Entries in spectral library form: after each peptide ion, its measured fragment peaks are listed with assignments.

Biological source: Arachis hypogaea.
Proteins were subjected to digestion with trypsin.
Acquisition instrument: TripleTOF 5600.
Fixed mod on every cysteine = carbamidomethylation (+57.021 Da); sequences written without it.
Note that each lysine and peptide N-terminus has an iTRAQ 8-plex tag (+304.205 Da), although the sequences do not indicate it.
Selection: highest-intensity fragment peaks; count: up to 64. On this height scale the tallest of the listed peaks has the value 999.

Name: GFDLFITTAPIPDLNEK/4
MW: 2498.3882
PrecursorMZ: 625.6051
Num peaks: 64
102.056 89 immonium E
103.055 92
136.076 282
138.038 89
140.054 180
141.092 98
141.103 190
143.103 267
145.104 294
147.110 129
163.112 88
175.116 86
183.149 361
183.158 97
185.094 373
197.131 106
201.183 630
203.185 213
211.143 108
213.089 473
215.142 118
219.193 517
221.199 113
277.122 110
305.210 78
305.212 370 whole tag
326.168 80 int. IPD
362.233 271 b1
374.231 440
451.300 129
451.314 537 y1
451.330 418
487.320 81
508.275 175
509.302 156 b2
562.347 99 y2-H2O
565.351 94
580.356 172 y2
598.367 89
677.377 80 y3-NH3
694.409 126 y3
709.428 161
728.426 81
737.410 864 b4
737.432 529
755.411 549
755.414 161
807.500 94 y4
839.495 83
840.480 114
856.507 83
868.492 631
884.444 123
884.489 999 b5
885.465 97
987.568 173
997.570 81 b6
1015.560 94
1015.581 285
1019.560 138
1019.567 179 y6
1019.593 140
1162.622 137
1291.675 211
Conf.: almost certain

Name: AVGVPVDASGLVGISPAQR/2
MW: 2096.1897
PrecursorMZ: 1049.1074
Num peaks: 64
138.053 14
145.105 15
175.119 22 y1
201.184 31
219.189 22
219.202 14
221.195 19
304.226 15
305.219 36
375.253 19
376.236 17
376.247 100 b1
376.258 41
404.284 26
447.320 24 a2
451.312 22
451.329 14
471.268 15 y4
475.316 78 b2
475.330 14
531.329 16
532.339 117 b3
532.365 22
541.273 14 y5-NH3
558.296 22 y5
603.405 16
603.412 33 a4
603.419 14
603.425 16
631.391 43
631.408 146 b4
631.423 21
631.430 19
631.448 17
728.407 16 y7
883.460 16
941.568 15
942.538 19
1088.130 19
1155.627 24
1155.649 20 y12
1155.659 33
1155.668 24
1155.678 26
1156.702 21
1157.643 14 b10
1271.695 19
1466.733 33
1466.746 14
1466.757 21
1466.773 21
1466.784 53
1466.795 53 y15
1466.806 48
1466.816 74
1466.827 52
1466.838 48
1466.849 38
1466.860 35
1467.774 57
1467.873 35
2080.172 33
2095.955 21
2097.207 999 precursor
Conf.: almost certain